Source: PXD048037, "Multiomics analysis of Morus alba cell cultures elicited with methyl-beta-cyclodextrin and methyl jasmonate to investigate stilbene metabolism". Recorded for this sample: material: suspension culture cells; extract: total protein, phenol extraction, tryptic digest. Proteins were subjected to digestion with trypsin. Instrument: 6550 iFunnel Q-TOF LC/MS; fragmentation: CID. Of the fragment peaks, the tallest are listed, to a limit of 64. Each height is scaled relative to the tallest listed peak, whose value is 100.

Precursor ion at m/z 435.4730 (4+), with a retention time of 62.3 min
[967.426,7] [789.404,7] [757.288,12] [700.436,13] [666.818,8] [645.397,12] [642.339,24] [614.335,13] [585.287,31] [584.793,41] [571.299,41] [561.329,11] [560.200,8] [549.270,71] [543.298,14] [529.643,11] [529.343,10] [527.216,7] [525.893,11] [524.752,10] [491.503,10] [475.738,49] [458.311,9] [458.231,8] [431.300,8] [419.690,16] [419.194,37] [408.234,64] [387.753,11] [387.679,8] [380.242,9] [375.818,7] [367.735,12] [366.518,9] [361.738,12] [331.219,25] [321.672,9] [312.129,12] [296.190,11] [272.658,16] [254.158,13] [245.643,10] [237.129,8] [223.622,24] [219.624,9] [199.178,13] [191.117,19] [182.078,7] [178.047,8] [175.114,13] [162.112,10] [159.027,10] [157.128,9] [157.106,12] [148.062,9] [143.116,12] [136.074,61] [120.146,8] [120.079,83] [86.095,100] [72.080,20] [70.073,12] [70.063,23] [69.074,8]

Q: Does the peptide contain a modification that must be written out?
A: No, none.

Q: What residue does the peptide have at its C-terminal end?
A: R, that is, arginine.

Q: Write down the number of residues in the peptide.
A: A total of 14 residues.

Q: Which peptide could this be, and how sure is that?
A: RPPGYAFLEFDDRR [firm, 99%]

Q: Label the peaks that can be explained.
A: y2 (331.219) | y6++ (419.194) | y7++ (475.738) | y8++ (549.270) | y8+++ (366.518) | y9++ (584.793) | b2 (254.158) | b4 (408.234) | b5 (571.299) | b6 (642.339) | b6++ (321.672) | b7 (789.404) | y1-H2O (157.106) | a4 (380.242) | P immonium (70.063) | L/I immonium (86.095) | F immonium (120.079) | Y immonium (136.074)

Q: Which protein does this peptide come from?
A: Serine/arginine-rich splicing factor 7 (L484_027802, W9RD44, Morus notabilis), residues 36 to 49.

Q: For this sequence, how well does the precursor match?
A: The theoretical m/z is 435.4720, which gives an error of +2.4 ppm.

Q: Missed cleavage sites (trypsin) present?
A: 1, namely after R13.

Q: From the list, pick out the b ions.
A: b2, b4, b5, b6 and b7.